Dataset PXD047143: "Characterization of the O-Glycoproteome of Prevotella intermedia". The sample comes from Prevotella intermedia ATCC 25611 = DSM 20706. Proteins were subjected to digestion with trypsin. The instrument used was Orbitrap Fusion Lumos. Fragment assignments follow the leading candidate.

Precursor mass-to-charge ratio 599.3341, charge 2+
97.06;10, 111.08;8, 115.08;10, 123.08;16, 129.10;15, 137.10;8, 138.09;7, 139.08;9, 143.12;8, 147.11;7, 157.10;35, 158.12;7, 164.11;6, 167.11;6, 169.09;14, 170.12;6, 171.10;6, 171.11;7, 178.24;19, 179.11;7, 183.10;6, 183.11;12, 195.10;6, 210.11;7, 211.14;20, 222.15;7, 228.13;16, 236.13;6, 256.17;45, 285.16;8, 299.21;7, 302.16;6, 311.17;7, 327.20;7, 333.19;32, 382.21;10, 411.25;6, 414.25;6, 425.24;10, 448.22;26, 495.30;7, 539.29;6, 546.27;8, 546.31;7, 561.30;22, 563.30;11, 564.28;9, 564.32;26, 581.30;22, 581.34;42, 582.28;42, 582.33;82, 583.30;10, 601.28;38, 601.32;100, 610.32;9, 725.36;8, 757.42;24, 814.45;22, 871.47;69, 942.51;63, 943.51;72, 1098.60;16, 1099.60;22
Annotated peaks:
* 147.11 = y1
* 333.19 = y2
* 448.22 = y3
* 561.30 = y4
* 757.42 = y6
* 814.45 = y7
* 871.47 = y8
* 942.51 = y9
* 1098.60 = y11
* 157.10 = b2
* 256.17 = b3
* 327.20 = b4
* 129.10 = a2
* 299.21 = a4
* 228.13 = internal-GVA
* 285.16 = internal-GVAG
* 311.17 = internal-GGPV
* 425.24 = internal-PVID
* 943.51 = y9 13C
Candidates, best first: {"VGVAGGPVIDWK": "almost certain"}
Chemical formula: C56H88N14O15 | Precursor mass error: -1.4 ppm